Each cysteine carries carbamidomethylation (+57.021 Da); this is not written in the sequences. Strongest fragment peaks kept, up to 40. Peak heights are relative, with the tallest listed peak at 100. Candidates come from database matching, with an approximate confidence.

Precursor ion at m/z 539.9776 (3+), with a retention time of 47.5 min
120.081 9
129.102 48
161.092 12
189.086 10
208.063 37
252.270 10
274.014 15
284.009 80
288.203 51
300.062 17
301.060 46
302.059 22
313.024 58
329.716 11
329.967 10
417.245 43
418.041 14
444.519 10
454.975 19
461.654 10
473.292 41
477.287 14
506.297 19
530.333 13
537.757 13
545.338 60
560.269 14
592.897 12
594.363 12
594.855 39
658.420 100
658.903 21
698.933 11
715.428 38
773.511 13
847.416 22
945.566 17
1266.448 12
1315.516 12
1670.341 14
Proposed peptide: TSNKEISSILKELR (prob. 0.99)
Modifications: none; Elemental formula: C69H124N20O24; Protein: Centrosomal protein of 170 kDa protein B (CEP170B, Q9Y4F5); Species: Homo sapiens; Residues whose order the peaks leave open: N3-K4, L13-R14
Marked peaks:
m/z 161.092: a2
m/z 189.086: b2
m/z 288.203: y2
m/z 329.716: y5^2+
m/z 417.245: y3
m/z 473.292: y8^2+
m/z 477.287: y12^3+
m/z 506.297: y13^3+
m/z 545.338: y4
m/z 560.269: b5
m/z 594.363: y10^2+
m/z 658.420: y5
m/z 715.428: y12^2+
m/z 847.416: b8
m/z 945.566: y8

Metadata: Material from Homo sapiens was analysed. Protein digestion was performed with trypsin. These are HCD spectra.